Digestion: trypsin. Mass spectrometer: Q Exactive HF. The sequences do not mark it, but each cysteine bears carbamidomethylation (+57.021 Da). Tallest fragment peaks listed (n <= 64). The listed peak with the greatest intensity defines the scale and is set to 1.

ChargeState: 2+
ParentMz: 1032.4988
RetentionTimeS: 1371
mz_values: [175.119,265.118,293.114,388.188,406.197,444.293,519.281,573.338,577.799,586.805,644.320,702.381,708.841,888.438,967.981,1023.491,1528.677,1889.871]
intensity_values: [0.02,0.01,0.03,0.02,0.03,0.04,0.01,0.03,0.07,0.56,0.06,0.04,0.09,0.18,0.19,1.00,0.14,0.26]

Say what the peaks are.
175.119 → y1
444.293 → y4
573.338 → y5
702.381 → y6
888.438 → y8
586.805 → y10(2+)
644.320 → y11(2+)
708.841 → y12(2+)
967.981 → y16(2+)
293.114 → b2
406.197 → b3
519.281 → b4
1889.871 → b16
577.799 → y10-H2O(2+)
1528.677 → y13-NH3
388.188 → b3-H2O
265.118 → a2
1023.491 → precursor-H2O(2+)

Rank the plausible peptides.
EYLLEEDQRGEEEVVAR - secure, 99%

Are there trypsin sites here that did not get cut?
The peptide has 1, after R9.